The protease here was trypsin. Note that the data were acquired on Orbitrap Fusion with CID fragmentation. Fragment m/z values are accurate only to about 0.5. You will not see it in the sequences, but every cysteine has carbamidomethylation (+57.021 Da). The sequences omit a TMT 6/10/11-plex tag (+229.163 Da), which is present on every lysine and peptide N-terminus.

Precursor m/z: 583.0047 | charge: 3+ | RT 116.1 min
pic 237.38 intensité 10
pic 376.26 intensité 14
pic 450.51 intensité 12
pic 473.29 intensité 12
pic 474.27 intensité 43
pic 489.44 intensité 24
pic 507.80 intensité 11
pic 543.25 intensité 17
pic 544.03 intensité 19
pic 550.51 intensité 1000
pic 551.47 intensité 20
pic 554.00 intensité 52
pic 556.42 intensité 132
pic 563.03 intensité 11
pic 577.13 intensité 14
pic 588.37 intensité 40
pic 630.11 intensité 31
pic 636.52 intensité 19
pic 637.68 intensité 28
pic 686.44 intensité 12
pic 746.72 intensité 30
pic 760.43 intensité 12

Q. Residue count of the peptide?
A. It contains 8 residues.

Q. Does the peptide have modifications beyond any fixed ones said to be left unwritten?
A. Yes - phosphorylation on S3.

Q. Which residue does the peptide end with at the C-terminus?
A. Lysine, K.

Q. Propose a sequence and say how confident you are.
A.
1) EDS[+79.9663]KLFLK: 99%

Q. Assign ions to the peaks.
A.
* 474.27 = b2+
* 489.44 = y2+
* 550.51 = p-H3PO4+++
* 554.00 = y5++
* 556.42 = b5++
* 588.37 = y6-H3PO4++
* 630.11 = b6++

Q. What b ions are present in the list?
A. b2, b5 and b6.

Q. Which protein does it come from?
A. Large neutral amino acids transporter small subunit 4 (Slc43a2, Q8CGA3), residues 550 to 557.